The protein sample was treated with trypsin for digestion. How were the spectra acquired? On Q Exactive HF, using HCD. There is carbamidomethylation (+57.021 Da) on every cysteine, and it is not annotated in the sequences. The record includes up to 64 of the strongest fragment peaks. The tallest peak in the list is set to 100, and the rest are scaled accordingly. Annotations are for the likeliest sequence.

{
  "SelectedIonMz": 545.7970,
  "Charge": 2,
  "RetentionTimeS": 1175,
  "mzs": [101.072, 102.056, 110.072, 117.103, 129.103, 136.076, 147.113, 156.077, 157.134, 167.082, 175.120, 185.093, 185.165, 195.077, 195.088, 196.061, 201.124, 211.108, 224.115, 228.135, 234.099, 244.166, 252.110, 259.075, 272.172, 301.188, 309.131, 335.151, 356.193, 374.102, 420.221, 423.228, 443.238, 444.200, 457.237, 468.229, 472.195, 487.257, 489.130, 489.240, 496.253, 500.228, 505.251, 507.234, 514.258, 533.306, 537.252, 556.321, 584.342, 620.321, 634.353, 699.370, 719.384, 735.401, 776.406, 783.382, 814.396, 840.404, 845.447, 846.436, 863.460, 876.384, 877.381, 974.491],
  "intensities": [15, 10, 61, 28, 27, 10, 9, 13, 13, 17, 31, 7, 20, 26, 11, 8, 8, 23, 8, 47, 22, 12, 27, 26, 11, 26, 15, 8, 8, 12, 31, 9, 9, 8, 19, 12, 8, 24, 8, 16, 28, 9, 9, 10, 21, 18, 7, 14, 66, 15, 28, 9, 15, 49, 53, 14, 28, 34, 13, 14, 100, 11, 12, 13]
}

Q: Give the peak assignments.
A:
imm(Q) 101.072
y1 175.120
b2-NH3 211.108
b2 228.135
b3 356.193
y4 420.221
y8-H2O++ 423.228
b4 457.237
y9-H2O++ 487.257
y5 533.306
y6 634.353
y7 735.401
y8-H2O 845.447
y8-NH3 846.436
y8 863.460
y9-NH3 974.491

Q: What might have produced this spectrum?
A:
1. VQQTTISASR - very high

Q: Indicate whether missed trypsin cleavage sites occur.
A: Missed cleavages: none.